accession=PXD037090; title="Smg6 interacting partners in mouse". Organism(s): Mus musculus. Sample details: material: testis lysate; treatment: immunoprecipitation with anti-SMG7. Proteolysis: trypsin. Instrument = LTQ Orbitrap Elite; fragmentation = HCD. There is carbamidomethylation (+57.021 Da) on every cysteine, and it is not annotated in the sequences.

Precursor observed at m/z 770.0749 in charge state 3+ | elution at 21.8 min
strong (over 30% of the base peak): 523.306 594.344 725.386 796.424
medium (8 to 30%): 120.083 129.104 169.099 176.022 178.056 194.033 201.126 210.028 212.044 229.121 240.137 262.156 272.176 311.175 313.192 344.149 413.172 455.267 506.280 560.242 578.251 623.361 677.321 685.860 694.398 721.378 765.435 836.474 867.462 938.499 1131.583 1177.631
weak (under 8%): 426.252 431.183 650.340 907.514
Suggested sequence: DIDSFVPSKAAPAAAAAMAPPGPR
Match confidence: highly likely, 90%
Not ruled out: n/a
Mods: none
Error: +15.0 ppm
Matched intensity: 79%
Bonds covered: 15 of 23
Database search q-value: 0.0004
Species: Mus musculus
Order taken from the database: D1-I2, P7-A11, P12-A13, P21-G22, P23-R24
Assignments: 272.176 [y2], 426.252 [y4], 523.306 [y5], 262.156 [y5²⁺], 594.344 [y6], 725.386 [y7], 796.424 [y8], 867.462 [y9], 938.499 [y10], 1177.631 [y13], 229.121 [b2], 344.149 [b3], 431.183 [b4], 578.251 [b5], 677.321 [b6], 1131.583 [b11], 650.340 [b13²⁺], 685.860 [b14²⁺], 721.378 [b15²⁺], 506.280 [y5-NH3], 413.172 [b4-H2O], 560.242 [b5-H2O], 201.126 [a2], 169.099 [internal AP], 240.137 [internal AAP], 311.175 [internal AAPA], 313.192 [internal PSK], 455.267 [internal PSKAA], 120.083 [imm F]